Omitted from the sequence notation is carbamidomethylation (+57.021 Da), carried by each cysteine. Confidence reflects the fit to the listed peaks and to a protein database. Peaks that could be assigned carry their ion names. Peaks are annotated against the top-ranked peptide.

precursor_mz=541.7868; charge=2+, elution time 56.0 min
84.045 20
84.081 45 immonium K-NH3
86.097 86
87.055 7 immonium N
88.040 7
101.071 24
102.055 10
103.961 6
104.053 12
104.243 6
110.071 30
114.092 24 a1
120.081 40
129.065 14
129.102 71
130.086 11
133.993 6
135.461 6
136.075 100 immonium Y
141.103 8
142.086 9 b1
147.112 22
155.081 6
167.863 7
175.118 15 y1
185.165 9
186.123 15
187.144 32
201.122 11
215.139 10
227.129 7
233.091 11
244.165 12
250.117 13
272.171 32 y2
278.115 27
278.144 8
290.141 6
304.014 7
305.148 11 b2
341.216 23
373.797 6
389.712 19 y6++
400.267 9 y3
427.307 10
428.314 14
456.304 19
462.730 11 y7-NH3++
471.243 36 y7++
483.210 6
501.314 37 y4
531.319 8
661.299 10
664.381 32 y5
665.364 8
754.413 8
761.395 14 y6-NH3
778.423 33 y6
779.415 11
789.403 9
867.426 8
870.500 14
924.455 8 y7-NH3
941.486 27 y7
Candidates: {"[+42.0106]-VYNYTKPR": "99%"}
Chemical formula: C50H75N13O14; Calculated monoisotopic mass: 1081.5556 Da; Matched intensity: 40%; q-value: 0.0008; Neutral mass: 1081.559 Da

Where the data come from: Enzyme: trypsin. MS/MS on Q Exactive HF, fragmentation by HCD.